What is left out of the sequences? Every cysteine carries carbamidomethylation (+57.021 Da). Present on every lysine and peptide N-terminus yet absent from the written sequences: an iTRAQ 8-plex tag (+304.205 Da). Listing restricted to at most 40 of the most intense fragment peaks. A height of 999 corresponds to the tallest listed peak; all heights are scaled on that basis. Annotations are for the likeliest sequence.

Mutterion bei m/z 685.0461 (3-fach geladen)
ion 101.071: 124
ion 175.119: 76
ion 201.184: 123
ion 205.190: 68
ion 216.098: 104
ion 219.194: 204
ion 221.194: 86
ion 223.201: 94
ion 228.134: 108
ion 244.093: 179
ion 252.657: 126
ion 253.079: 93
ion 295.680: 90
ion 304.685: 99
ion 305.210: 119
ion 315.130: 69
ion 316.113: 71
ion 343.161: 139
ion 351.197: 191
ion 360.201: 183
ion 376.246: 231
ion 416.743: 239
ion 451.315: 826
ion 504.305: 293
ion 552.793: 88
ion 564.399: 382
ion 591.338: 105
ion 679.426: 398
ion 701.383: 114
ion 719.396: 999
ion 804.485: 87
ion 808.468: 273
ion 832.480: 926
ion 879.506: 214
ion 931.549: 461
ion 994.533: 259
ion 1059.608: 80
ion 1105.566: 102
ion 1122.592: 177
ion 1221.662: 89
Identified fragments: b(4) (719.396); b(5) (832.480); y(1) (451.315); b(6) (931.549); y(3) (679.426); y(2) (564.399); b(2) (504.305); y(4) (808.468); y(6) (994.533); b(1) (376.246); y(5) (879.506); int. QD (244.093); y(7) (1122.592); int. VQD (343.161); immonium Q (101.071); tag ion (305.210); b(4)-H2O (701.383); int. VQ (228.134); b(3) (591.338); int. QS (216.098); y(7)-NH3 (1105.566); y(8) (1221.662); y(7)-H2O(2+) (552.793); a(5) (804.485); b(7) (1059.608); int. DAE (316.113); int. QDA (315.130)
Suggested sequence: AQSQIVQDAEDIK
Est. probability: 0.99
Other contenders: none
PTMs: only the fixed ones
Precursor error: -7.2 ppm
Intensity explained: 81%
Cleavages seen: 12 of 12
Source protein: ATP synthase subunit b (PHATR_43841, B5Y4I1)
Neutral mass: 2052.116 Da
Residues the ladder does not order: none

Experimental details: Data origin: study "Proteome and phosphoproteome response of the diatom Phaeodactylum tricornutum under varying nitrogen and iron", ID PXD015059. The biological source of the sample is Phaeodactylum tricornutum. Recorded for this sample: material: cells. The protease here was trypsin. Recorded on LTQ Orbitrap Velos.